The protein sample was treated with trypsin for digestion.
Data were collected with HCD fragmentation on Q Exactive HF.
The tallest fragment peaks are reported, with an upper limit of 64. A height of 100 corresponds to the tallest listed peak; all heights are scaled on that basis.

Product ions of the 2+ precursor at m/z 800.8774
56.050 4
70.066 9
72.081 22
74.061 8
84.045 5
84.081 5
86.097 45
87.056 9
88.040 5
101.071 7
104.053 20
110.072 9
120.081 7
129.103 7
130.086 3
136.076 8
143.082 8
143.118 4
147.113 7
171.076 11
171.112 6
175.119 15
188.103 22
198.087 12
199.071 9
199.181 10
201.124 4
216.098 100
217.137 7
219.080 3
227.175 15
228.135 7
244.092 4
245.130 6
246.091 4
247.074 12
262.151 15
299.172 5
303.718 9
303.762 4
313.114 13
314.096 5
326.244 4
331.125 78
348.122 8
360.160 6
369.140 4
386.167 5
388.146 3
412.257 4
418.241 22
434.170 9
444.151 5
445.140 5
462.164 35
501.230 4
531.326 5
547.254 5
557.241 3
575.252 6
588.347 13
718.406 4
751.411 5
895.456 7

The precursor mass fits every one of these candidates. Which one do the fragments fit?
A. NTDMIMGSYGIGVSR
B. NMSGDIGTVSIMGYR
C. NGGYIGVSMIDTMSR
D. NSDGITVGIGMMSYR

Option A: NTDMIMGSYGIGVSR.

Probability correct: 0.99
Fragment ions:
175.119  y1
262.151  y2
418.241  y4
531.326  y5
588.347  y6
751.411  y7
895.456  y9
216.098  b2
331.125  b3
462.164  b4
575.252  b5
198.087  b2-H2O
199.071  b2-NH3
313.114  b3-H2O
314.096  b3-NH3
444.151  b4-H2O
445.140  b4-NH3
557.241  b5-H2O
87.056  a1
188.103  a2
434.170  a4
547.254  a5
143.118  internal-GI-CO
171.112  internal-GI
217.137  internal-MI-CO
219.080  internal-DM-CO
228.135  internal-GIG
245.130  internal-MI
247.074  internal-DM
348.122  internal-TDM
360.160  internal-DMI
72.081  immonium V
74.061  immonium T
86.097  immonium L/I
88.040  immonium D
104.053  immonium M
136.076  immonium Y